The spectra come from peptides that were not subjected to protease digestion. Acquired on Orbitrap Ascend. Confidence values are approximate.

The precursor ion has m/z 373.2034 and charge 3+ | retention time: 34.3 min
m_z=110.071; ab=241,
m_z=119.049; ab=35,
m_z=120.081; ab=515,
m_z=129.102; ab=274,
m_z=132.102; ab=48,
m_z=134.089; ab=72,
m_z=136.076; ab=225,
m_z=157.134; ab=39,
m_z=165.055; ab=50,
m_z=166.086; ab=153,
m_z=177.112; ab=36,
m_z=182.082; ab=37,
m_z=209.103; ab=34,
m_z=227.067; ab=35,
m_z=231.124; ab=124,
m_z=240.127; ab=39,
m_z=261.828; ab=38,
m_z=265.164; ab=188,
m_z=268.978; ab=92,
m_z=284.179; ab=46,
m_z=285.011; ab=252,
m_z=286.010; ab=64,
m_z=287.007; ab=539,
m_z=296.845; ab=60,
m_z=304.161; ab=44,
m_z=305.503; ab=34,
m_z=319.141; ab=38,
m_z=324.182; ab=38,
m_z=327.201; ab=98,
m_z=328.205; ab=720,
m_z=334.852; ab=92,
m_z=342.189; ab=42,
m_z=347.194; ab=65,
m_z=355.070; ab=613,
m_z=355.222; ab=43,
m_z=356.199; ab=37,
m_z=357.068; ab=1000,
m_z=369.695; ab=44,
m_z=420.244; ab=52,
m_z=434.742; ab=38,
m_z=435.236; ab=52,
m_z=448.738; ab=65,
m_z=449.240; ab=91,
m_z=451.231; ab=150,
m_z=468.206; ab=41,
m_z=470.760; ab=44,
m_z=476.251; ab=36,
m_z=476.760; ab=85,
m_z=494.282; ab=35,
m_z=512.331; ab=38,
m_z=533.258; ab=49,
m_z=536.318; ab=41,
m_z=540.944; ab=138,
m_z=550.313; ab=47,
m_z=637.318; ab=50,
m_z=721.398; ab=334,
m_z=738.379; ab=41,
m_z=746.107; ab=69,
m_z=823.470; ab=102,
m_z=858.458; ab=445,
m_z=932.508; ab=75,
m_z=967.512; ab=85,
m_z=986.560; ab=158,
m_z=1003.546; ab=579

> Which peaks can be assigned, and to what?
166.086 is y1 | 536.318 is y4 | 721.398 is y6 | 858.458 is y7 | 986.560 is y8 | 738.379 is b6 | 369.695 is b6^2 | 476.760 is b8^2 | 324.182 is y5-NH3^2 | 342.189 is internal GQR | 110.071 is imm(H) | 120.081 is imm(F)

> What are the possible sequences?
MKHGQRITF
Match probability: 0.99

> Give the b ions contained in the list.
b6 and b8.

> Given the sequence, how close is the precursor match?
Expected m/z 373.2027; deviation +1.9 ppm.

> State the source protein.
DnaJ homolog subfamily A member 2 (DNAJA2, O60884), residues 225 to 233.

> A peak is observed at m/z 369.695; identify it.
The peak at m/z 369.695 comes from b6^2, that is, the first 6 residues (MKHGQR), charge 2+.